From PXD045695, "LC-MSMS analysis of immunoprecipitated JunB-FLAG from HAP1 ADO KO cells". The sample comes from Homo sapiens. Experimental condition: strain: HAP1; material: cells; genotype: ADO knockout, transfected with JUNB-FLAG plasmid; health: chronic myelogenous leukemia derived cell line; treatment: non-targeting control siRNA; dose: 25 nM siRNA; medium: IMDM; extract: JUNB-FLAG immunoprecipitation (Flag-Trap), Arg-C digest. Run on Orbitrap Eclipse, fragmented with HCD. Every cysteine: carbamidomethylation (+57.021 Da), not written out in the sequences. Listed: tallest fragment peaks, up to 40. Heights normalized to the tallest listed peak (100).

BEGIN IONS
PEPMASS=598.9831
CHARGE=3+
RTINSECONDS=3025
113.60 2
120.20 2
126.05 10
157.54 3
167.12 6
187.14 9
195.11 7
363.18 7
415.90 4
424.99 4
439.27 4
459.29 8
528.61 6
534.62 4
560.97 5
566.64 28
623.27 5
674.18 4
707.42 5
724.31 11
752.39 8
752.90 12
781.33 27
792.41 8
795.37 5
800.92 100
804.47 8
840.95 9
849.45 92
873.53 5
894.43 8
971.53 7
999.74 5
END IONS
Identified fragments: 363.18 (y3+), 623.27 (y5+), 724.31 (y6+), 781.33 (y7+), 894.43 (y8+), 752.39 (y14++), 800.92 (y15++), 849.45 (y16++), 566.64 (y16+++), 195.11 (b2+), 792.41 (y15-NH3++), 167.12 (a2+), 752.90 (y14++ M+1)
Proposed peptide: PPPPRVASVLGTMEMGR - 0.99
Molecular formula: C77H131N23O22S2; Calculated monoisotopic mass: 1793.9280 Da; Precursor mass error: -0.3 ppm; Backbone bonds with an ion: 8 of 16; Taxon: Homo sapiens; Precursor neutral mass: 1793.927 Da